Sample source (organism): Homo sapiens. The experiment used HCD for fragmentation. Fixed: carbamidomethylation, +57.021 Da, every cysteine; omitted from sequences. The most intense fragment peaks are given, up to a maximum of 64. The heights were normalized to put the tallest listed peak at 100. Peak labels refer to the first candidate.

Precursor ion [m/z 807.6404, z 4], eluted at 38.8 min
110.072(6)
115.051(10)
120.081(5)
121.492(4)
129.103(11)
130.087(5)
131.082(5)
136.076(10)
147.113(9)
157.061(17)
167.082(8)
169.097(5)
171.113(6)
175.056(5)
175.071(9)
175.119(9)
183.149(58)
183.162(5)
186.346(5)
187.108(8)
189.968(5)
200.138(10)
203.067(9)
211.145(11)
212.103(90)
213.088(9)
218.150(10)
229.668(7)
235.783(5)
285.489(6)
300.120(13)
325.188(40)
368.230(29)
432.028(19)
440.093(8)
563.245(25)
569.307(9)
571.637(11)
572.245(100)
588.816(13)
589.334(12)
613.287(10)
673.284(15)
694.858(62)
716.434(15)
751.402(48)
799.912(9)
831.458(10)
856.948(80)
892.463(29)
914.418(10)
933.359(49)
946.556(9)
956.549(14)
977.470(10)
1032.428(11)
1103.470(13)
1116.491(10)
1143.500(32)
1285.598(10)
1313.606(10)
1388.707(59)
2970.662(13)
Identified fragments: 856.948 -> y15^2, 694.858 -> y12^2, 1388.707 -> y12, 751.402 -> y13^2, 325.188 -> internal-PNL, 892.463 -> y16^2, 716.434 -> y6, 673.284 -> b13^2, 588.816 -> y10^2, 300.120 -> b3, 571.637 -> y15^3, 129.103 -> y1-H2O, 1116.491 -> b10, 218.150 -> y2, 200.138 -> y2-H2O, 831.458 -> y7, 799.912 -> y14-NH3^2, 147.113 -> y1, 203.067 -> b2, 569.307 -> internal-PISDR, 175.071 -> a2, 130.087 -> y1-NH3
Best candidate: SDPISDRESEGGDVAPNLPDMTLDKEQIAK (confidence 90%)
Mods: none
Bond coverage: 13 of 29
Source protein: Mesoderm induction early response protein 2 (MIER2, Q8N344)
Position in protein: 99-128
Residues the ladder does not order: S1-D2, I4-E10, G11-D13, P16-N17, P19-D20, M21-L23, K25-I28